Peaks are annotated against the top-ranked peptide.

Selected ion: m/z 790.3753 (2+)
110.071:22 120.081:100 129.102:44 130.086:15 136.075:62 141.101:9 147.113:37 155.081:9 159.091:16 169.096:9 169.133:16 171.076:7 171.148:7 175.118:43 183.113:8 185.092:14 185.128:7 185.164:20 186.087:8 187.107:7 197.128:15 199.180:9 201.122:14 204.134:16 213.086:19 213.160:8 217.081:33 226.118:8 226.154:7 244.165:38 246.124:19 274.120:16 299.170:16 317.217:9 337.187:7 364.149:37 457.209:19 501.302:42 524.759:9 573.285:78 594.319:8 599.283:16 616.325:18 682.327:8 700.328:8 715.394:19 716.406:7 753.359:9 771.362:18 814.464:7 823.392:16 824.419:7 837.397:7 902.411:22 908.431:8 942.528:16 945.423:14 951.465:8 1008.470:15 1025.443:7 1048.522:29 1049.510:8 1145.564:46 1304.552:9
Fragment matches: 147.113 (y1) | 244.165 (y2) | 951.465 (y9) | 524.759 (y10++) | 1145.564 (y11) | 573.285 (y11++) | 217.081 (b2) | 364.149 (b3) | 129.102 (y1-H2O) | 130.086 (y1-NH3) | 226.154 (y2-H2O) | 457.209 (int(PPFD)) | 599.283 (int(PPFDAA)) | 120.081 (immonium F)
Candidates:
1. TDFAPPFDAATAMPK, almost certain
Modified residues: none
Calculated monoisotopic mass: 1578.7388 Da
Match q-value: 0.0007
Protein: NADH:quinone oxidoreductase/Mrp antiporter transmembrane domain-containing protein (PANT1444_LOCUS1228, A0A7S0HC62)
Location: 542-556
Measured neutral mass: 1578.736 Da
Residues whose order the peaks leave open: T1-D2, F7-M13

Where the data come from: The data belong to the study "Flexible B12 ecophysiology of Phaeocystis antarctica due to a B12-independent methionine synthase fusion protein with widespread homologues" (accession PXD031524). The sample was sourced from Phaeocystis antarctica. The proteins underwent trypsin digestion. Instrument = Q Exactive.